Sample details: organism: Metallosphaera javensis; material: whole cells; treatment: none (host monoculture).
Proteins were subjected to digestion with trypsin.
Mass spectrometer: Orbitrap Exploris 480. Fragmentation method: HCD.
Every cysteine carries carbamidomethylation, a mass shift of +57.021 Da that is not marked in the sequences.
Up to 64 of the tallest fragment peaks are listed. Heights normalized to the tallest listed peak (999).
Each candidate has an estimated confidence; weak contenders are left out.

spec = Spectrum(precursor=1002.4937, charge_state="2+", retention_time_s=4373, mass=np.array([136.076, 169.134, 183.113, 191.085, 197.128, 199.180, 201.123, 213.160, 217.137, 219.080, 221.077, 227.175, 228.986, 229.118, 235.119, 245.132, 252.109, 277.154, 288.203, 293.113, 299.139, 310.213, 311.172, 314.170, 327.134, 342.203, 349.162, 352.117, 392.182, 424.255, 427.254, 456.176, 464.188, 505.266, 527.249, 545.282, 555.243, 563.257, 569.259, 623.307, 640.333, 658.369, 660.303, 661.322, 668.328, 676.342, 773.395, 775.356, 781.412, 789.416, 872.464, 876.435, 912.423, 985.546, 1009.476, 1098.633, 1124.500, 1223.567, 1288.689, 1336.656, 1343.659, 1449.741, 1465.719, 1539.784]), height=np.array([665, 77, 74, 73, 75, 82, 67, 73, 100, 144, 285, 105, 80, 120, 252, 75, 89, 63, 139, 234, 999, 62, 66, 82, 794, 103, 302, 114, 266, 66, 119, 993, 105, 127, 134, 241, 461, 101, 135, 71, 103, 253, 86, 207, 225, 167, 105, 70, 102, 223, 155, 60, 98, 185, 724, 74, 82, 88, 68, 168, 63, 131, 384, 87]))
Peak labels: [(221.077, "y2"), (352.117, "y3"), (661.322, "y6"), (912.423, "y8"), (1009.476, "y9"), (1124.500, "y10"), (1223.567, "y11"), (1336.656, "y12"), (1449.741, "y13"), (327.134, "b2"), (456.176, "b3"), (555.243, "b4"), (668.328, "b5"), (781.412, "b6"), (1343.659, "b11"), (1539.784, "b13"), (299.139, "a2"), (527.249, "a4"), (640.333, "a5"), (169.134, "internal-PV-CO"), (191.085, "internal-MS-CO"), (197.128, "internal-PV"), (199.180, "internal-IL-CO"), (201.123, "internal-EV-CO"), (213.160, "internal-VI"), (217.137, "internal-IM-CO"), (219.080, "internal-MS"), (227.175, "internal-IL"), (229.118, "internal-EV"), (235.119, "internal-PH"), (245.132, "internal-IM"), (252.109, "internal-HN"), (293.113, "internal-YE"), (310.213, "internal-PVI"), (311.172, "internal-NPV"), (342.203, "internal-EVI"), (349.162, "internal-PHN"), (392.182, "internal-YEV"), (424.255, "internal-NPVI"), (464.188, "internal-DPHN"), (505.266, "internal-YEVI"), (545.282, "internal-PHNPV"), (658.369, "internal-PHNPVI"), (136.076, "Imm-Y")]
Peptide call: YYEVILVDPHNPVIMSD, probability 99%
Chemical formula: C92H138N20O28S; Intensity explained: 80%; Peptide ends: one end was not made by the enzyme; Order not shown by the fragments: H10-N11, P12-V13, S16-D17